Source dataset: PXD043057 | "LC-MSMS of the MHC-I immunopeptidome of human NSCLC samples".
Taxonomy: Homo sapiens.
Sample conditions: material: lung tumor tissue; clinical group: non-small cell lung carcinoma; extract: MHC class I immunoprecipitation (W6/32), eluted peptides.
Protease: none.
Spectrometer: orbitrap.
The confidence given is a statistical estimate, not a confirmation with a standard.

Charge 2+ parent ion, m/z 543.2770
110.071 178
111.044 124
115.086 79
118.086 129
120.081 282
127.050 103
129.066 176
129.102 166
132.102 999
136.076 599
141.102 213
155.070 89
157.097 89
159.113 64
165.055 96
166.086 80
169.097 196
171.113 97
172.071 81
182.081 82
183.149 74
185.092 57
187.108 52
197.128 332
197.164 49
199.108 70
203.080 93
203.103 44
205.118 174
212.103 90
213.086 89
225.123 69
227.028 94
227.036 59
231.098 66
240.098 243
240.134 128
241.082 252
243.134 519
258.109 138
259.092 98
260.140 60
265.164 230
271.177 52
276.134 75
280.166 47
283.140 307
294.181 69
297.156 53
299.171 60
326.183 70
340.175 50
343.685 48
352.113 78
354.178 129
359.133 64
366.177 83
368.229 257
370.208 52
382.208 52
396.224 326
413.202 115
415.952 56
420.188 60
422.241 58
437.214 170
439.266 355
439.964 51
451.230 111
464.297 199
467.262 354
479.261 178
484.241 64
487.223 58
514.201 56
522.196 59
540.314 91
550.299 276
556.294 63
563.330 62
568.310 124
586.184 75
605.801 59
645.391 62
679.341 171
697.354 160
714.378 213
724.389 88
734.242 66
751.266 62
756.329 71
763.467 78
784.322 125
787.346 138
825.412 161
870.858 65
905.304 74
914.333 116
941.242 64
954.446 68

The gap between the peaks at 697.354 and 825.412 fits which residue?
gap=128.058; residue=glutamine (Q); residue mass=128.059

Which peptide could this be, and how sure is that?
APAGGLTEQEL
Est. probability: 98%

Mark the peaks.
132.102: y(1); 169.097: b(2); 240.134: b(3); 297.156: b(4); 354.178: b(5); 467.262: b(6); 568.310: b(7); 697.354: b(8); 825.412: b(9); 954.446: b(10); 243.134: y(2)-H2O; 550.299: b(7)-H2O; 679.341: b(8)-H2O; 141.102: a(2); 326.183: a(5); 439.266: a(6); 540.314: a(7); 283.140: PAGG internal; 299.171: AGGL internal; 396.224: PAGGL internal

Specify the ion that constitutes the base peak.
Identity of m/z 132.102: y(1) - the last residue (L), charge 1+.

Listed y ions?
y1.

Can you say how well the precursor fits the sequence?
The theoretical value, m/z 543.2773, yields a relative error of -0.6 ppm.

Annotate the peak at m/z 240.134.
The ion at m/z 240.134 is b(3), corresponding to the first 3 residues (APA), charge 1+.